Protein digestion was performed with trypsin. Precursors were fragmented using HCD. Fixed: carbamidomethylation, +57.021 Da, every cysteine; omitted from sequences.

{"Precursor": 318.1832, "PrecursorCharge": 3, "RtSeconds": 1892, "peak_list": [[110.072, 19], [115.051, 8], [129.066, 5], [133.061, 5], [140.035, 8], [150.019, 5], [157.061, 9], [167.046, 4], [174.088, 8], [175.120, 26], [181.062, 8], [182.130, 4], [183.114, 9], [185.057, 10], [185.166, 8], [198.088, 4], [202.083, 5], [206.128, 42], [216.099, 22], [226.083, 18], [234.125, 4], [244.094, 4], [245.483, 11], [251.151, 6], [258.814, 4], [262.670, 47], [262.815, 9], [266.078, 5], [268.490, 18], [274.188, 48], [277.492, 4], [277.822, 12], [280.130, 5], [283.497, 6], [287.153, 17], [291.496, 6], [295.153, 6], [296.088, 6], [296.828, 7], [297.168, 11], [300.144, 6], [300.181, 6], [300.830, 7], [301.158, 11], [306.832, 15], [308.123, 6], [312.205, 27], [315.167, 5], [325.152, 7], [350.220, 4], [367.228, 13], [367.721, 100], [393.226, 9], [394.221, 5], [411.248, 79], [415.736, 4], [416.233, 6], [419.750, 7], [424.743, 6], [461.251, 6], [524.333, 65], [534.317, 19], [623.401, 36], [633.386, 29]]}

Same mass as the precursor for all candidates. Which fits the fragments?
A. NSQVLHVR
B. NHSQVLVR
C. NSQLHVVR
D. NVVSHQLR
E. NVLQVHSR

A, that is, NSQVLHVR.

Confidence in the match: secure, 99%
Annotation: 367.72 = y6-17^2, 411.25 = y3, 524.33 = y4, 274.19 = y2, 262.67 = y4^2, 206.13 = y3^2, 623.40 = y5, 312.21 = y5^2, 175.12 = y1, 216.10 = internal-SQ, 110.07 = immonium H, 185.06 = b2-17, 174.09 = a2, 419.75 = y7^2, 251.15 = internal-LH, 394.22 = y3-17, 202.08 = b2, 315.17 = internal-SQV, 198.09 = internal-SQ-18, 350.22 = internal-VLH